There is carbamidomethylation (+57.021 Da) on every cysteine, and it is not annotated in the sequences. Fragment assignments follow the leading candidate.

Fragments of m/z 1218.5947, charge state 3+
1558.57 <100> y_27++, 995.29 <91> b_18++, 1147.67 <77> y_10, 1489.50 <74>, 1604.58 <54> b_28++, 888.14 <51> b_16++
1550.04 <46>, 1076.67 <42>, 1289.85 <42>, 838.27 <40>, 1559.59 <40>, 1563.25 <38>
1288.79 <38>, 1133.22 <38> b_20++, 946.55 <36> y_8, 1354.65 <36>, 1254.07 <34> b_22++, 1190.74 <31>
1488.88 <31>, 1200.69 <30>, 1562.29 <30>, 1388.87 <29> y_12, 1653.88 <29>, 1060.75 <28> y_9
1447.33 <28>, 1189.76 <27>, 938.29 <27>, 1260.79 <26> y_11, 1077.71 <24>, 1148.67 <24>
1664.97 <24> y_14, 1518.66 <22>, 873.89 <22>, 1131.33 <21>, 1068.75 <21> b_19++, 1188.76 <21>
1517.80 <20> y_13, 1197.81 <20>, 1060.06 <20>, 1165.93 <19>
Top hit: SIEAHPNATVQFNHEVVDFEQLSNGQWEVTVK with an M+1 precursor
Match probability: 80%
Alternatives: SIEAHPN(deam)ATVQFNHEVVDFEQLSNGQWEVTVK - 5%
Protein match: Probable malate:quinone oxidoreductase 2 (mqo2, P65424)
Position in protein: 194-225

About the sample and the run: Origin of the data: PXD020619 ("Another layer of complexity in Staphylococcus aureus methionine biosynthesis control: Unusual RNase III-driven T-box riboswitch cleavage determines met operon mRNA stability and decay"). The sample comes from Staphylococcus aureus subsp. aureus str. Newman. Digestion protease: trypsin. Precursors were fragmented using CID. Fragment m/z values are accurate only to about 0.5.